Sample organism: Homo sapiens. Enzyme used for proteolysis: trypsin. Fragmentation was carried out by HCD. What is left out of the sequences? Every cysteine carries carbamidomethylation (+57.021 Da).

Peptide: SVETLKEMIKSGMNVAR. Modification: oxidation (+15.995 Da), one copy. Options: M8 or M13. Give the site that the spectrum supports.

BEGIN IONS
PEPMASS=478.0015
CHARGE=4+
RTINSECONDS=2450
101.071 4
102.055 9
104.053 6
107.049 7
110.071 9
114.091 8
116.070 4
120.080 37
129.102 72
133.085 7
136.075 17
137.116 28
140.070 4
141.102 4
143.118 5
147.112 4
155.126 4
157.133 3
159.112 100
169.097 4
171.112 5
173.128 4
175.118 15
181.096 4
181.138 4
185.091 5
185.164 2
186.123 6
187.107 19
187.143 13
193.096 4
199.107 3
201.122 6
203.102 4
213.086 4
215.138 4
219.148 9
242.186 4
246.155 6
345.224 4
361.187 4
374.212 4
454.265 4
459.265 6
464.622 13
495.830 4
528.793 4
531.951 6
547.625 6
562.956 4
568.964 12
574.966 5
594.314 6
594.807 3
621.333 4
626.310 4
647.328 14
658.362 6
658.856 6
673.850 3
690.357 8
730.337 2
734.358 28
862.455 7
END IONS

M8 is the site: SVETLKEM(+15.99)IKSGMNVAR. The observation of y6 at 647.328, y7 at 734.358 and y8 at 862.455 is consistent with M8 and inconsistent with M13.

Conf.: almost certain
Assignments: y1 (175.12), y2 (246.16), y3 (345.22), y4 (459.27), y6 (647.33), y7 (734.36), y8 (862.46), y11^2+ (626.31), y12^2+ (690.36), y14^3+ (531.95), y15^3+ (574.97), b2 (187.11), y11-CH4SO^2+ (594.31), y12-CH4SO^2+ (658.36), b2-H2O (169.10), a2 (159.11), imm. E (102.06), imm. M (104.05)